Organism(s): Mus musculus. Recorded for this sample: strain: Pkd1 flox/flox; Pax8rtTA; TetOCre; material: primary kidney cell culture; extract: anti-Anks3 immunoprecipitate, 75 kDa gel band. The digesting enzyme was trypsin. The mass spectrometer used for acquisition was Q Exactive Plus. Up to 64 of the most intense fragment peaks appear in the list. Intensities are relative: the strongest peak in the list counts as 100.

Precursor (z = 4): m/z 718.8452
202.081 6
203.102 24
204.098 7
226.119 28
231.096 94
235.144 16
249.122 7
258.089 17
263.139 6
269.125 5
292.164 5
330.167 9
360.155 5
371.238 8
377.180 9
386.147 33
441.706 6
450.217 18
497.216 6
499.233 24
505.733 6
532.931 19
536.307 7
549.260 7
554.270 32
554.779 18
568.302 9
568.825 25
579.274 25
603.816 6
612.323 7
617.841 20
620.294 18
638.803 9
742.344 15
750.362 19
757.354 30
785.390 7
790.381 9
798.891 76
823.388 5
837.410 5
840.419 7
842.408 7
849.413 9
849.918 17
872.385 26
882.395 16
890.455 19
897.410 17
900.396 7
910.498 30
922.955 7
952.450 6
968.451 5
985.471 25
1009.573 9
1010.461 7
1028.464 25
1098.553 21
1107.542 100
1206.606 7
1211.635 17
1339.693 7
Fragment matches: 292.164 -> b2 | 377.180 -> TQF internal | 386.147 -> PC[Carbamidomethyl]Q internal | 441.706 -> b8-H2O++ | 499.233 -> PC[Carbamidomethyl]QL internal | 505.733 -> b9-H2O++ | 532.931 -> y14+++ | 549.260 -> y5 | 579.274 -> b5 | 620.294 -> y6 | 638.803 -> b11++ | 742.344 -> b6 | 750.362 -> y13++ | 757.354 -> y7 | 790.381 -> y14-NH3++ | 798.891 -> y14++ | 840.419 -> y15-H2O++ | 849.413 -> y15++ | 849.918 -> y15++ isotope | 872.385 -> y8 | 882.395 -> b8-H2O | 900.396 -> b8 | 922.955 -> y16++ | 968.451 -> y9-NH3 | 985.471 -> y9 | 1010.461 -> b9-H2O | 1028.464 -> b9 | 1098.553 -> y10 | 1211.635 -> y11 | 1339.693 -> y12
Peptide candidates:
- KYESAYGTQFTPC[Carbamidomethyl]QLLLDHANNSSK (0.99)
Modified residues: carbamidomethylation on C13 | Calculated mass: 2871.3498 Da | Mass error: +0.7 ppm | Explained intensity: 46% | Backbone bonds with an ion: 16 of 24 | Protein match: Trifunctional enzyme subunit alpha, mitochondrial (Hadha, Q8BMS1) | Protein's organism: Mus musculus